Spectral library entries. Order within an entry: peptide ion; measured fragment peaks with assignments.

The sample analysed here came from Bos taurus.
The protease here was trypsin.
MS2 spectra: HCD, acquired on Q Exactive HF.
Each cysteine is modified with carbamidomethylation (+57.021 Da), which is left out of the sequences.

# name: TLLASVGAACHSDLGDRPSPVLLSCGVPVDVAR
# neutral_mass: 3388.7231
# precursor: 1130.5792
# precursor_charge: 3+
{125.622, 1007}
{125.631, 1764}
{138.055, 721}
{175.118, 2104} y1
{187.144, 2924} a2
{204.087, 918}
{215.139, 4385} b2
{244.167, 1586}
{274.187, 865}
{328.222, 2621} b3
{345.223, 2343} y3
{399.257, 1060} b4
{442.302, 694}
{468.278, 1027} b5-H2O
{532.275, 1007} b11-H2O²⁺
{628.371, 814}
{636.236, 899}
{645.359, 851}
{656.371, 980} y6
{671.339, 953}
{675.328, 2245}
{689.349, 3316}
{707.263, 1186}
{707.397, 811}
{717.360, 1166}
{740.410, 1400}
{749.880, 1264}
{760.420, 1448}
{770.405, 981}
{774.396, 3332}
{788.417, 7011}
{859.497, 832}
{887.485, 3814}
{911.498, 2420} y17²⁺
{935.797, 879}
{969.164, 745}
{997.837, 1264}
{998.509, 1502}
{1021.529, 2260}
{1021.845, 2496}
{1022.163, 923}
{1053.529, 1076}
{1054.075, 2775} y20²⁺
{1059.211, 2151} y31³⁺
{1109.572, 927} b22²⁺
{1111.588, 1050} y21²⁺
{1112.573, 1310}
{1113.533, 1167}
{1121.031, 974}
{1124.570, 1519} p-H2O³⁺
{1155.100, 1212} y22²⁺
{1223.632, 1386} y23²⁺
{1287.676, 726}
{1303.646, 3343} y24²⁺
{1339.200, 3770}
{1339.669, 4107}
{1374.701, 1993} y26²⁺
{1394.703, 779} y27-NH3²⁺
{1403.201, 9999} y27²⁺
{1452.736, 1913} y28²⁺
{1496.251, 4641} y29²⁺
{1531.766, 2872} y30²⁺
{1588.320, 1242} y31²⁺
{1665.888, 894} y16
ID confidence: confident, 99%